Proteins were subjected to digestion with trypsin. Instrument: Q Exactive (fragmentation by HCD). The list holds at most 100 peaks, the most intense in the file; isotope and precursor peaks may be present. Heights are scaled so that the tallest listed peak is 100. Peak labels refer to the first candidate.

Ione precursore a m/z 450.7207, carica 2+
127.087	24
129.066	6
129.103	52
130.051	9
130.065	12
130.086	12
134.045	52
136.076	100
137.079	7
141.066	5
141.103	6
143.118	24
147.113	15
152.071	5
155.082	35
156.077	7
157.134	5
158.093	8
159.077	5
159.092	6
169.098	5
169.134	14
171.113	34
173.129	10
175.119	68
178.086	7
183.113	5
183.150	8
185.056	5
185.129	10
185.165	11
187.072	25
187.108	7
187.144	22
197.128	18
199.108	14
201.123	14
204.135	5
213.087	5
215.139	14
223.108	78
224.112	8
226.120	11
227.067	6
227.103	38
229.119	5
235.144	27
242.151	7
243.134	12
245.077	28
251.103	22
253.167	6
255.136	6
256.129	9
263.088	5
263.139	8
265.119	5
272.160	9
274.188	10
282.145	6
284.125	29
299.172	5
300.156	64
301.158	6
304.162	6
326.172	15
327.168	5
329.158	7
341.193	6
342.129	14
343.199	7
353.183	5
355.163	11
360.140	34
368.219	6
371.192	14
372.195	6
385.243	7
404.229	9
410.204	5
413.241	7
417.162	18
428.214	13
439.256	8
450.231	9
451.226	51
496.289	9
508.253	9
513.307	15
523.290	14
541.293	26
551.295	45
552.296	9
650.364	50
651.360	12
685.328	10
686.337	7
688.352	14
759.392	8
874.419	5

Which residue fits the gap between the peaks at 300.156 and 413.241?
It works out to 113.085, which fits leucine or isoleucine (L/I) (residue mass 113.084).

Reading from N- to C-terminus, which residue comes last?
The residue is aspartate (D).

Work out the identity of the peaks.
b(3) (300.156); y(1) (134.045); b(2) (171.113); y(3) (360.140); internal GPE (284.125); y(2)-H2O (245.077); b(6) (541.293); a(2) (143.118); y(4) (417.162); a(6) (513.307); b(6)-H2O (523.290); y(3)-H2O (342.129); internal GELA (371.192); internal AGPE (355.163); internal AGP (226.120); a(3) (272.160); internal LAG (242.151); a(4) (385.243); b(4) (413.241); b(3) iso1 (301.158); b(3)-H2O (282.145); internal GELA iso1 (372.195); y(2) (263.088)

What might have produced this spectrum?
LGELAGPED
Confidence in the match: firm

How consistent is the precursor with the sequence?
Computed m/z 450.7191, giving +3.6 ppm error.

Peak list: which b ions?
b2, b3, b4 and b6.

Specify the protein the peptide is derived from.
Filensin (BFSP1, Q12934), residues 78 to 86.

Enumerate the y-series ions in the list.
y1, y2, y3 and y4.